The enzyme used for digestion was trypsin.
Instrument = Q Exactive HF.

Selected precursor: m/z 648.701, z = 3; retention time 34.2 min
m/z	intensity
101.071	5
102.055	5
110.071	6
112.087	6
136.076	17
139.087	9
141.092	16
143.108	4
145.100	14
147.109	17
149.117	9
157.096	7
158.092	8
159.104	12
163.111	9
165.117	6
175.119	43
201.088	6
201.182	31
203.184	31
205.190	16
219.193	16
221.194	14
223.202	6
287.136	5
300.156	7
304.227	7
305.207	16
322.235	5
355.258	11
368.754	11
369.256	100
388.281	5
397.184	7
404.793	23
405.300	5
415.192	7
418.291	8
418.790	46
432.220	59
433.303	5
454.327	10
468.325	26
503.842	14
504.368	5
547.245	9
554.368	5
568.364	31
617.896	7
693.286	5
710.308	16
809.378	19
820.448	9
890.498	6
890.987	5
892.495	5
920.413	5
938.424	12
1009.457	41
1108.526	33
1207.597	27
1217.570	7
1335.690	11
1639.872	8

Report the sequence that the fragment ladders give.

Converting the precursor at m/z 648.701 (3+) to neutral mass gives 1943.081 Da.

Here is the y series, read from the C-terminus and starting from water plus a proton (19.018):
y1 175.119: +156.101 = R
y3 432.220: +257.101 = a gap that fits A + W, or C(+57.02) + P, or E + Q (order open)
y4 547.245: +115.025 = D
y5 710.308: +163.063 = Y
y6 809.378: +99.070 = V
y7 938.424: +129.046 = E
y8 1009.457: +71.033 = A
y9 1108.526: +99.069 = V
y10 1207.597: +99.071 = V
Whole peptide (MH+) minus the last y ion: 736.49 = K(+304.21) with the terminal +304.21

Partial sequence: [iTRAQ8plex]-K[iTRAQ8plex]VVAEVYD{257.101}R.

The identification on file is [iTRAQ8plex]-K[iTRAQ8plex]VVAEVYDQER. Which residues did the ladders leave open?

257.101 = QE (calculated 257.101)
The peptide's calculated mass is 1943.094 Da.

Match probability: 0.99
Fragment matches: {"175.119": "y1", "432.220": "y3", "547.245": "y4", "710.308": "y5", "809.378": "y6", "938.424": "y7", "1009.457": "y8", "1108.526": "y9", "1207.597": "y10", "369.256": "b1^2", "418.790": "b2^2", "468.325": "b3^2", "503.842": "b4^2", "568.364": "b5^2", "617.896": "b6^2", "158.092": "y1-NH3", "287.136": "y2-NH3", "415.192": "y3-NH3", "693.286": "y5-NH3", "920.413": "y7-H2O", "201.088": "internal-AE", "300.156": "internal-VAE", "101.071": "imm(Q)", "102.055": "imm(E)", "112.087": "imm(R-NH3)", "136.076": "imm(Y)"}